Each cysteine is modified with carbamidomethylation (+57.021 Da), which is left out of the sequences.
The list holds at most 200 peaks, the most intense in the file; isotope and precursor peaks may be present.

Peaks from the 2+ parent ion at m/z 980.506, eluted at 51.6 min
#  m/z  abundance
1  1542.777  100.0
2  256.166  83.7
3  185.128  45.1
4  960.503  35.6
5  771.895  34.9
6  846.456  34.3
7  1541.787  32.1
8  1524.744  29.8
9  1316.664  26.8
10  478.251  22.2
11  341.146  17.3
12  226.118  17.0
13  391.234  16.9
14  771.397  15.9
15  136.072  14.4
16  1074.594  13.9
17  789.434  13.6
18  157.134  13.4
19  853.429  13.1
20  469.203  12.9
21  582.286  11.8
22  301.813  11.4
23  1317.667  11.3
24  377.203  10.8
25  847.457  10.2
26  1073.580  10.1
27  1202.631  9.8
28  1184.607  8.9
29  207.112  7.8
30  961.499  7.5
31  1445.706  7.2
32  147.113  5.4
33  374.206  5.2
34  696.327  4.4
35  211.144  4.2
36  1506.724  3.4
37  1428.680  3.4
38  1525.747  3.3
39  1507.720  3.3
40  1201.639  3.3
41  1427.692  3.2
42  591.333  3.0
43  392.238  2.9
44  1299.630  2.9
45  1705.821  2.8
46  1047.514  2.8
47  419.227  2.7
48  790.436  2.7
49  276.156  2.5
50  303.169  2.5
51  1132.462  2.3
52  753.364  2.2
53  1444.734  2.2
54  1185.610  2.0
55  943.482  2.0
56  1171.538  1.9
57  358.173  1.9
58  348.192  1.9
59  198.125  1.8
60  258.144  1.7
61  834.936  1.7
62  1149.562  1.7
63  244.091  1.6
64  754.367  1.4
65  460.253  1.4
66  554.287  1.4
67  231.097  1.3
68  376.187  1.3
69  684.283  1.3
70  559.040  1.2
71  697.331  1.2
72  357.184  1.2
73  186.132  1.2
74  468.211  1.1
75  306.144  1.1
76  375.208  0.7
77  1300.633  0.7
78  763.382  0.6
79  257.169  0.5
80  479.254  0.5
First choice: ALAYPQDQLNGPTLTTEK
Confidence: 0.99
PTMs: none; Formula: C86H138N22O30; Theoretical neutral mass: 1958.9949 Da; Intensity explained: 67%; Bonds covered: 15 of 17; Stretches of unproven order: A1-L2, P12-T13
Fragment assignments: y1 (147.113), a2 (157.134), b2 (185.128), b2 iso1 (186.132), PQ-CO internal (198.125), PQ internal (226.118), TE internal (231.097), QD internal (244.091), b3 (256.166), b3 iso1 (257.169), y2-H2O (258.144), y2 (276.156), PQD internal (341.146), LAY internal (348.192), y3 (377.203), a4 (391.234), a4 iso1 (392.238), b4 (419.227), PQDQ internal (469.203), y4 (478.251), y4 iso1 (479.254), PQDQL internal (582.286), y5 (591.333), PQDQLN internal (696.327), PQDQLN internal iso1 (697.331), y14 2+ (771.397), y7 (789.434), y7 iso1 (790.436), y8 (846.456), y8 iso1 (847.457), y9-NH3 (943.482), y9 (960.503), y9 iso1 (961.499), y10 (1073.580), y11-NH3 (1184.607), y11-NH3 iso1 (1185.610), y11 (1201.639), y12-NH3 (1299.630), y12-NH3 iso1 (1300.633), y12 (1316.664), y12 iso1 (1317.667), y13-NH3 (1427.692), y13 (1444.734), y14-NH3 (1524.744), y14-NH3 iso1 (1525.747), y14 (1541.787)

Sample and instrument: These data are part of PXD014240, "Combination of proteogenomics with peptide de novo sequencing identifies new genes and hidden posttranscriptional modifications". Species: Sordaria macrospora. Sample details: strain: R19027 (wild type); genotype: wild type; genome: PRJNA391581; material: mycelium; time: 7 days; medium: BMM liquid medium; method: trypsin digestion, pH 8. Digestion of the proteins employed trypsin.